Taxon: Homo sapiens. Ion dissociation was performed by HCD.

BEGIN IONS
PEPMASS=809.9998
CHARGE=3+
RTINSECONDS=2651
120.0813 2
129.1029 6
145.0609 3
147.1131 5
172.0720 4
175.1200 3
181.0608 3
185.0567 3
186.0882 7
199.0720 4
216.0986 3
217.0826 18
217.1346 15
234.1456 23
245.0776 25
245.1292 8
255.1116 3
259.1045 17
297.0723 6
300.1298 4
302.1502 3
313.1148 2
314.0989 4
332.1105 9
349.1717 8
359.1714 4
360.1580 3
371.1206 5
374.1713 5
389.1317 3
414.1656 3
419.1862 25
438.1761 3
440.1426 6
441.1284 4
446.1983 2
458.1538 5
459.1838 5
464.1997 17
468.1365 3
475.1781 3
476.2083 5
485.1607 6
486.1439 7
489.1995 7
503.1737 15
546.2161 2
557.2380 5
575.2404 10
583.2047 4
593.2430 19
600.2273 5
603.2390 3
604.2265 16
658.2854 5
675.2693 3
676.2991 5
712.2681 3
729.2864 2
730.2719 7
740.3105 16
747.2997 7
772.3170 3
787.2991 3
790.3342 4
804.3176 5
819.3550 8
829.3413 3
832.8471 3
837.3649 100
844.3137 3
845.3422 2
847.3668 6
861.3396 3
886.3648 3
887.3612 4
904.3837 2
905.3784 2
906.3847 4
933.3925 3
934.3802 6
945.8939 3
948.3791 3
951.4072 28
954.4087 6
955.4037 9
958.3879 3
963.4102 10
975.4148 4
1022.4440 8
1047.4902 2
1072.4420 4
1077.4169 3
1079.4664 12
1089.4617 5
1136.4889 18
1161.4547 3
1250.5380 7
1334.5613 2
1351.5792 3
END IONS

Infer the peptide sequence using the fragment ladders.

The precursor has m/z 809.9998 and charge 3+, which gives a neutral mass of 2426.978 Da.

We read the y series from the C-terminus, starting from water plus a proton (19.018):
y1 147.1131: +128.0953 = K
y2 234.1456: +87.0325 = S
y3 349.1717: +115.0261 = D
y4 464.1997: +115.0280 = D
y5 593.2430: +129.0433 = E
y6 740.3105: +147.0675 = F
y7 837.3649: +97.0544 = P
y8 951.4072: +114.0423 = N
y9 1022.4440: +71.0368 = A
y10 1079.4664: +57.0224 = G
y11 1136.4889: +57.0225 = G
y12 1250.5380: +114.0491 = N
y13 1351.5792: +101.0412 = T
The gap from the last y ion to the whole peptide (MH+) is 1076.41, which corresponds to a stretch of undetermined residues

b-ion ladder, read starting at the N-terminus, from a single proton (1.007):
b2 245.0776: +244.0703 = perhaps D + E, or M(+15.99) + P (order unknown)
b3 332.1105: +87.0329 = S
b4 389.1317: +57.0212 = G
b5 503.1737: +114.0420 = N
b6 600.2273: +97.0536 = P
b7 747.2997: +147.0724 = F
b8 804.3176: +57.0179 = G
b9 861.3396: +57.0220 = G
b10 948.3791: +87.0395 = S
b11 1077.4169: +129.0378 = E

Putting the steps together: <gap 244.0703>SGNPFGGSETNGGANPFEDDSK. This is not a full sequence.

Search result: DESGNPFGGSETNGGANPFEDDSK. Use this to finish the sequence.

Gap 244.0703 -> DE (244.070)
The whole peptide comes to 2426.973 Da, against 2426.978 measured.

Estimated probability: 99%
Interpreted peaks: [(837.3649, "y7"), (951.4072, "y8"), (419.1862, "y7^2"), (245.0776, "b2"), (234.1456, "y2"), (593.2430, "y5"), (1136.4889, "y11"), (217.0826, "a2"), (464.1997, "y4"), (259.1045, "int. SGN"), (740.3105, "y6"), (604.2265, "int. PFEDD"), (503.1737, "b5"), (217.1346, "int. PF-CO"), (1079.4664, "y10"), (963.4102, "y19^2"), (332.1105, "b3"), (819.3550, "y7-H2O"), (349.1717, "y3"), (245.1292, "int. PF"), (1022.4440, "y9"), (186.0882, "int. AN"), (1250.5380, "y12"), (730.2719, "b7-NH3"), (486.1439, "b5-NH3"), (747.2997, "b7"), (489.1995, "int. PFED"), (954.4087, "y19-H2O^2"), (129.1029, "y1-H2O"), (485.1607, "b5-H2O"), (934.3802, "y8-NH3"), (371.1206, "b4-H2O"), (600.2273, "b6"), (676.2991, "y13^2"), (804.3176, "b8"), (147.1131, "y1"), (476.2083, "y8^2"), (374.1713, "int. PFE"), (583.2047, "b6-NH3"), (172.0720, "int. GN"), (314.0989, "b3-H2O"), (359.1714, "int. NPF"), (300.1298, "int. NGGA"), (861.3396, "b9"), (787.2991, "b8-NH3"), (145.0609, "int. SG"), (1351.5792, "y13"), (933.3925, "y8-H2O"), (302.1502, "int. PFG"), (832.8471, "y17-NH3^2"), (948.3791, "b10"), (216.0986, "int. TN"), (475.1781, "a5"), (389.1317, "b4"), (1077.4169, "b11"), (844.3137, "b9-NH3"), (1334.5613, "y13-NH3"), (120.0813, "immonium F"), (729.2864, "b7-H2O")]